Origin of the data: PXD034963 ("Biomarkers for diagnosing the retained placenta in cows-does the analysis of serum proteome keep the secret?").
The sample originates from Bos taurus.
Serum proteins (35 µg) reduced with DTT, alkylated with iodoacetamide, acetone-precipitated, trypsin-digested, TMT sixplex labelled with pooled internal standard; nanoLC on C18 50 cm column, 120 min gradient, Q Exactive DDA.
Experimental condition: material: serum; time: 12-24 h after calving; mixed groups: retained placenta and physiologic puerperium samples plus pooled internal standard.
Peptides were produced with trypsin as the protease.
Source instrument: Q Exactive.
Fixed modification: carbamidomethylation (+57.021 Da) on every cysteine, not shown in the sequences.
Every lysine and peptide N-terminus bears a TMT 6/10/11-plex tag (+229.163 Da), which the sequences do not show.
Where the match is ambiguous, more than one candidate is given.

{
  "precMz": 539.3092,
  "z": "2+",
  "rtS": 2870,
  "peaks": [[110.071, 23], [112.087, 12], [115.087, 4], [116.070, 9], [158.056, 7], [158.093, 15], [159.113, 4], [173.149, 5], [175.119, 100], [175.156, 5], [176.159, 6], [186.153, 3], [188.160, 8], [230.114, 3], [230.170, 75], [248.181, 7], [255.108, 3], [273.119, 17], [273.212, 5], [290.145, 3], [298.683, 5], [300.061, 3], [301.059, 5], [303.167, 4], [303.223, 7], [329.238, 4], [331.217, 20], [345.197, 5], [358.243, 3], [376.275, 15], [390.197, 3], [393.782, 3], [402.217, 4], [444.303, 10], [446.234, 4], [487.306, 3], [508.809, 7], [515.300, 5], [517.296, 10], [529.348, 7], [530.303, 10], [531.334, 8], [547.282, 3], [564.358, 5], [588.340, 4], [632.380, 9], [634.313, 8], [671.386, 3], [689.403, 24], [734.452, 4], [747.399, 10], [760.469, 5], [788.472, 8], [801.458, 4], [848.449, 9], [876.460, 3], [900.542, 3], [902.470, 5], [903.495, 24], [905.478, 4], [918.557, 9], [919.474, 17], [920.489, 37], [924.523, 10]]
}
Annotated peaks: 175.119: y1, 290.145: y2, 446.234: y4, 547.282: y5, 634.313: y6, 747.399: y7, 331.217: b1, 444.303: b2, 531.334: b3, 632.380: b4, 689.403: b5, 788.472: b6, 903.495: b7, 158.093: y1-NH3, 273.119: y2-NH3, 671.386: b5-H2O, 303.223: a1, 530.303: precursor-H2O++, 112.087: imm. R-NH3, 230.170: intact tag
Sequence: TLSTGVDR
Conf.: 0.99
Modified residues: only the fixed ones | Chemical formula: C42[13C]4H81N12[15N]O16 | Calculated mass: 1076.6029 Da | Precursor error: +0.9 ppm | Matched intensity: 55% | Organism: Bos taurus | Observed mass: 1076.604 Da | Order not shown by the fragments: none